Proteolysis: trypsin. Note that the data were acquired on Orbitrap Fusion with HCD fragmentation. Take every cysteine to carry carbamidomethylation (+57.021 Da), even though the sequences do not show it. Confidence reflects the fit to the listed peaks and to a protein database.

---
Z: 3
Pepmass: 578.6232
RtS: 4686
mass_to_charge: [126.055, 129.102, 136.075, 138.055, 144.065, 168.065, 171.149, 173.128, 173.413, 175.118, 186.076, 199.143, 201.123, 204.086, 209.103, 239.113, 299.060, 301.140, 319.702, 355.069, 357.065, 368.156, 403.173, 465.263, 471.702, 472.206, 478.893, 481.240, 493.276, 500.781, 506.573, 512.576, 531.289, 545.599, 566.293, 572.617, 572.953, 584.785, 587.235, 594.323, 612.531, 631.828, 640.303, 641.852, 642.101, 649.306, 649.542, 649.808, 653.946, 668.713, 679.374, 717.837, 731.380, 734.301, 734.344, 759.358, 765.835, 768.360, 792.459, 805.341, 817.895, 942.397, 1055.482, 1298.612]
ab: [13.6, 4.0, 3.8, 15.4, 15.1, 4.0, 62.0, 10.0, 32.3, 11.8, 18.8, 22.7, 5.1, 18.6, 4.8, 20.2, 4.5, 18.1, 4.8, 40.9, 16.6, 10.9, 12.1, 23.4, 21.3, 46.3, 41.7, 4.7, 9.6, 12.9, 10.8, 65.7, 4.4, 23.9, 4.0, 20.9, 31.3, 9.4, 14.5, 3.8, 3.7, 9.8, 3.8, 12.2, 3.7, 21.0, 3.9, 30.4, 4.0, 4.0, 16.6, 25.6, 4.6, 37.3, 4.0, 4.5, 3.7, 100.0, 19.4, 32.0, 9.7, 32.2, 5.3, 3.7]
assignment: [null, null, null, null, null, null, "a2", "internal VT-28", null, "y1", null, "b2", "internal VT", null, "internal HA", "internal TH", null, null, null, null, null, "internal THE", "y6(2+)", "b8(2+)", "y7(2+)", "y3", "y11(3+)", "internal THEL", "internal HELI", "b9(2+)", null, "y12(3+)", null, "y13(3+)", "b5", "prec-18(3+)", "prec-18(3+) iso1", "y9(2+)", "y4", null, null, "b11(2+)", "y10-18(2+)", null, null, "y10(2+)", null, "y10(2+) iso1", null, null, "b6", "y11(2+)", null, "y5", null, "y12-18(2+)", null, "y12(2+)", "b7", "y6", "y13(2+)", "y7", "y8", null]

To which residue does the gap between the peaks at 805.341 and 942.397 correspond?
A residue mass of 137.059, that of histidine (H), matches the observed gap of 137.056.

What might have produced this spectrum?
VVTHELIHAFDHCR
ID confidence: very high, 99%